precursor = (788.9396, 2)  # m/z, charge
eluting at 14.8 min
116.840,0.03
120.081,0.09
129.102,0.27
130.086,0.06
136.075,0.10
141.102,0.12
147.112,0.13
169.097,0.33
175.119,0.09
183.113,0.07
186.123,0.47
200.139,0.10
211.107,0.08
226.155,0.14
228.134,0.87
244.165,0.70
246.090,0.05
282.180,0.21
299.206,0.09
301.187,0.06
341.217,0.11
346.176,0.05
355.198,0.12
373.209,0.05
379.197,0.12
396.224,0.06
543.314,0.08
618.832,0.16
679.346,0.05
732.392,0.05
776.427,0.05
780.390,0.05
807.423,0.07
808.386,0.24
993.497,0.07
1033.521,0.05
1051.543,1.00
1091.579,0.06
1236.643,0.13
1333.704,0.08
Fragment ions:
147.112: y1
244.165: y2
373.209: y3
543.314: y5
807.423: y7
1051.543: y9
618.832: y10++
732.392: y12++
228.134: b2
341.217: b3
1091.579: b9
1333.704: b11
129.102: y1-H2O
130.086: y1-NH3
226.155: y2-H2O
355.198: y3-H2O
1033.521: y9-H2O
211.107: b2-NH3
200.139: a2
299.206: internal IK[Carbamidomethyl]
346.176: internal PFT
679.346: internal PFTYGL
120.081: imm. F
136.075: imm. Y
Call: LNIK[Carbamidomethyl]PFTYGLEPK
Estimated confidence: very likely, 90%
Chemical formula: C75H117N17O20
Protein: Large ribosomal subunit protein uL10 (rplp0, P22685)
Position in protein: 177-189
Protein's organism: Dictyostelium discoideum
Measured neutral mass: 1575.865 Da

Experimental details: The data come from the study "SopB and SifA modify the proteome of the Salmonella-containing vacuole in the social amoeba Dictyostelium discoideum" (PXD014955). The study covers Dictyostelium discoideum and Salmonella enterica subsp. enterica serovar Typhimurium str. 14028S. Recorded for this sample: fraction: gel slice 7. Cleavage enzyme: trypsin. Mass spectrometer: Q Exactive. Fragmentation method: HCD.